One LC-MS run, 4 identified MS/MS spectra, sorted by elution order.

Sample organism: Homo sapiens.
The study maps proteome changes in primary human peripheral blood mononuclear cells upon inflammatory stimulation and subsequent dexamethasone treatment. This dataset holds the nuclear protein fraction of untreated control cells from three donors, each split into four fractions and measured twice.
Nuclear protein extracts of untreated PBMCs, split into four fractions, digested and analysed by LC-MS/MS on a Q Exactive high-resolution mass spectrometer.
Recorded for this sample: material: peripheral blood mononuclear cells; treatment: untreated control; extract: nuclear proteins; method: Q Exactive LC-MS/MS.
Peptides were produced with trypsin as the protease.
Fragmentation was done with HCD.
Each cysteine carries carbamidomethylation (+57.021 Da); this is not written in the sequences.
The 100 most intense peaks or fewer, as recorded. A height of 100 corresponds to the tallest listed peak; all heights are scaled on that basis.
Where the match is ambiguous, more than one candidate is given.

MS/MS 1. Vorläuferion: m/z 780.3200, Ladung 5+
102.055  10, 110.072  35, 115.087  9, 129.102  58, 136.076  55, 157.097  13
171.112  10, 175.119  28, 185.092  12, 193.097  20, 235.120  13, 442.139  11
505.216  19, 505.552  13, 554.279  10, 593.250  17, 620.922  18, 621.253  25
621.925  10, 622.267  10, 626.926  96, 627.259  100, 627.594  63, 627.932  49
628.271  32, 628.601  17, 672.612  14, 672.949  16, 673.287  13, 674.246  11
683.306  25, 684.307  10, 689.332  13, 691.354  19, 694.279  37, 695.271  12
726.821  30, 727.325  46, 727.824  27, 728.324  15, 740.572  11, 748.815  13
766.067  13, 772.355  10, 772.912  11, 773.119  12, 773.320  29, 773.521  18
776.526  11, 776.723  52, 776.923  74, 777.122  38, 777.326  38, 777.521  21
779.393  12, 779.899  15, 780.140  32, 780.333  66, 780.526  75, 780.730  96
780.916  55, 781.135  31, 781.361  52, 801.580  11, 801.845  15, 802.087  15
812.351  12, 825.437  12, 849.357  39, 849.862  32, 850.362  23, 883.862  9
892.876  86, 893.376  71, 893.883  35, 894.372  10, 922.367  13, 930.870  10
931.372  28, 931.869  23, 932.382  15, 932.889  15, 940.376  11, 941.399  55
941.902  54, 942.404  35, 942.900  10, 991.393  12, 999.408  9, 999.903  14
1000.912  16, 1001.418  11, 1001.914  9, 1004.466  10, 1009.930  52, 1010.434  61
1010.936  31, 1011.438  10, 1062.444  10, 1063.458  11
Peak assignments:
175.119 → y1
683.306 → y6
812.351 → y7
1062.444 → y9
748.815 → y12++
849.357 → y15++
892.876 → y16++
941.399 → y17++
1009.930 → y18++
694.279 → b6
505.216 → b13+++
626.926 → b16+++
672.612 → b17+++
883.862 → y16-H2O++
1000.912 → y18-H2O++
930.870 → b16-H2O++
931.372 → b16-NH3++
999.408 → b17-H2O++
999.903 → b17-NH3++
193.097 → a2
776.526 → precursor-H2O^5
776.723 → precursor-NH3^5
157.097 → internal PS-CO
185.092 → internal PS
235.120 → internal HP
102.055 → immonium E
110.072 → immonium H
136.076 → immonium Y
505.552 → b13+++ 13C
627.259 → b16+++ 13C
627.594 → b16+++ 13C2
627.932 → b16+++ 13C3
672.949 → b17+++ 13C
673.287 → b17+++ 13C2
684.307 → y6 13C
776.923 → precursor-NH3^5 13C
777.122 → precursor-NH3^5 13C2
777.326 → precursor-NH3^5 13C3
849.862 → y15++ 13C
850.362 → y15++ 13C2
893.376 → y16++ 13C
893.883 → y16++ 13C2
931.869 → b16-NH3++ 13C
941.902 → y17++ 13C
942.404 → y17++ 13C2
942.900 → y17++ 13C3
1001.418 → y18-H2O++ 13C
1001.914 → y18-H2O++ 13C2
1010.434 → y18++ 13C
1010.936 → y18++ 13C2
1011.438 → y18++ 13C3
Peptide call: GYSDRDGYGRDRDYSDHPSGGSYRDSYESYGNSR at M+1
Confidence: strong

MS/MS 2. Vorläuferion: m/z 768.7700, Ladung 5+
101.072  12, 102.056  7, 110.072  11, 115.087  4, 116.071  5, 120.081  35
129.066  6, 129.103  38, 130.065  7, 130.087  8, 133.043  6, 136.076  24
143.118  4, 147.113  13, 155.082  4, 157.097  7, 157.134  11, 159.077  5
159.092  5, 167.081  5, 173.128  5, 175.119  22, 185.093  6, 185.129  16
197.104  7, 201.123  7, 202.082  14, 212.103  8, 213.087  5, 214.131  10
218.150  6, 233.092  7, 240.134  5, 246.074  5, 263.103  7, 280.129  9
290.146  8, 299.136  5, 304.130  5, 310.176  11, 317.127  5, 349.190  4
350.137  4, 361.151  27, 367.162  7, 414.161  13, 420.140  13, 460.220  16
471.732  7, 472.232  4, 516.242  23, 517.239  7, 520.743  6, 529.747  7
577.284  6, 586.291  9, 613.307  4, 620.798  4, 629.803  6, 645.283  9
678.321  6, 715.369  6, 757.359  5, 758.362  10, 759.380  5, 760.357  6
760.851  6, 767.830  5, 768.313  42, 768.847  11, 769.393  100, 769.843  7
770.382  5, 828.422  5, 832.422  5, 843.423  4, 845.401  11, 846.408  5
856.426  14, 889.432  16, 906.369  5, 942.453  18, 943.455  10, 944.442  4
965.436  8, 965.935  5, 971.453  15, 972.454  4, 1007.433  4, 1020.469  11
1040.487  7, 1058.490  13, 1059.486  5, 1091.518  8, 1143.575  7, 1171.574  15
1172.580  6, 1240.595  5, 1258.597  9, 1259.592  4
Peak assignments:
175.119 → y1
290.146 → y2
516.242 → y4
645.283 → y5
758.362 → y6
845.401 → y7
942.453 → y8
471.732 → y8++
1258.597 → y24++
185.129 → b2
157.134 → a2
101.072 → immonium Q
102.056 → immonium E
110.072 → immonium H
159.092 → immonium W
472.232 → y8++ 13C
846.408 → y7 13C
943.455 → y8 13C
Peptide call: IAVSTQAWNQHSGVVRPDGHSQGAPNSDPSLEPEDR at M+1
Confidence: strong

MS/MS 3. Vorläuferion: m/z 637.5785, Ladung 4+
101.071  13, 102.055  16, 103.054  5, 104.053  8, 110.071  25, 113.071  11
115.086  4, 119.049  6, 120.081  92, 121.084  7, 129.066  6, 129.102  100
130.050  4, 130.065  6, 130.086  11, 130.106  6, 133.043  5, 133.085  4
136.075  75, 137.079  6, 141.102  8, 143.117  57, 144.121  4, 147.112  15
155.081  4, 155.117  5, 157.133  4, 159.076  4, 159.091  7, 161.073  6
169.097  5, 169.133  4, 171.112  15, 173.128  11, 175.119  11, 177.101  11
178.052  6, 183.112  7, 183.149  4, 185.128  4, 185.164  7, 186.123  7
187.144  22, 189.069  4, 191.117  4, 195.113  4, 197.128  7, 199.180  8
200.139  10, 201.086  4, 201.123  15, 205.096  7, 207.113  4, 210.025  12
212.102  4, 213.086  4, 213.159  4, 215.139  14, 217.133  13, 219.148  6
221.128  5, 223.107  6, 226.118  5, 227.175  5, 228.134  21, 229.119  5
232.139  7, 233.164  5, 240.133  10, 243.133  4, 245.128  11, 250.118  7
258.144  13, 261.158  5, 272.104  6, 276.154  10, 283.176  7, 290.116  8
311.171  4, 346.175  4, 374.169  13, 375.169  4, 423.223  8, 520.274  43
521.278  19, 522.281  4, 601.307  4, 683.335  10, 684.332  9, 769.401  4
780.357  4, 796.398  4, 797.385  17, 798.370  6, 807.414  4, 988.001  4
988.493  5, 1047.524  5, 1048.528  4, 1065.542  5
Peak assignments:
147.112 → y1
276.154 → y2
423.223 → y3
520.274 → y4
683.335 → y5
797.385 → y6
988.001 → y16++
171.112 → b2
228.134 → b3
129.102 → y1-H2O
130.086 → y1-NH3
258.144 → y2-H2O
780.357 → y6-NH3
1065.542 → b10-H2O
143.117 → a2
200.139 → a3
141.102 → internal PA-CO
161.073 → internal GM-CO
169.097 → internal PA
173.128 → internal LS-CO
183.112 → internal LS-H2O
187.144 → internal TL-CO
189.069 → internal GM
197.128 → internal TL-H2O
201.123 → internal LS
215.139 → internal TL
217.133 → internal PF-CO
233.164 → internal LF-CO
245.128 → internal PF
261.158 → internal LF
272.104 → internal GMT-H2O
290.116 → internal GMT
374.169 → internal PFE
102.055 → immonium E
104.053 → immonium M
120.081 → immonium F
136.075 → immonium Y
121.084 → immonium F 13C
137.079 → immonium Y 13C
144.121 → a2 13C
375.169 → internal PFE 13C
521.278 → y4 13C
522.281 → y4 13C2
Peptide call: GLGMTLSYLFREPATINYPFEK
Confidence: strong

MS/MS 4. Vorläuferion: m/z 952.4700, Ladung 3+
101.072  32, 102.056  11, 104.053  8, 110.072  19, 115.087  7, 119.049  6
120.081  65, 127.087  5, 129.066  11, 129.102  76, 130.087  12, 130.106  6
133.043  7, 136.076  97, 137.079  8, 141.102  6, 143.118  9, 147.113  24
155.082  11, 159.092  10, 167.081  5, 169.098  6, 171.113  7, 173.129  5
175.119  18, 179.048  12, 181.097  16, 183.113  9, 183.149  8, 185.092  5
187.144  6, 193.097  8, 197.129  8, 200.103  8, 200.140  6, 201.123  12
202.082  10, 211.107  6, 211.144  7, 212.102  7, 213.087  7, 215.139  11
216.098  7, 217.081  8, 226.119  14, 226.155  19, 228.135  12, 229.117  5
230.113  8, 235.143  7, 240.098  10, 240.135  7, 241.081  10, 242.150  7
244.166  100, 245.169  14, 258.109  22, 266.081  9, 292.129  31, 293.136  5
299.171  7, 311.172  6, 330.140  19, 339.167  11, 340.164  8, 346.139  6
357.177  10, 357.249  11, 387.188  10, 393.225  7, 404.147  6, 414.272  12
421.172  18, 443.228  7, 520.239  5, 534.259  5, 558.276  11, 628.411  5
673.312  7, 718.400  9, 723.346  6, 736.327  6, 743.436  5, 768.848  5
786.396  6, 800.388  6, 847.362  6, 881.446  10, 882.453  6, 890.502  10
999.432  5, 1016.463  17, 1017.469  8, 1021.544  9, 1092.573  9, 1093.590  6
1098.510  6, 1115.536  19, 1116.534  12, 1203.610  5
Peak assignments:
147.113 → y1
244.166 → y2
357.249 → y3
414.272 → y4
628.411 → y6
743.436 → y7
890.502 → y8
1021.544 → y9
1092.573 → y10
202.082 → b2
330.140 → b3
443.228 → b4
800.388 → b7
1016.463 → b9
1115.536 → b10
558.276 → b10++
129.102 → y1-H2O
130.087 → y1-NH3
226.155 → y2-H2O
1203.610 → y11-NH3
999.432 → b9-NH3
1098.510 → b10-NH3
299.171 → internal VQA
357.177 → internal QLD
387.188 → internal DTLG
421.172 → internal YQE
520.239 → internal EVYQ
101.072 → immonium Q
102.056 → immonium E
104.053 → immonium M
120.081 → immonium F
136.076 → immonium Y
130.106 → y1-H2O 13C
137.079 → immonium Y 13C
245.169 → y2 13C
1017.469 → b9 13C
1116.534 → b10 13C
Peptide call: NSQLDKNSEVYQEVQAMFDTLGIPK at M+1
Confidence: strong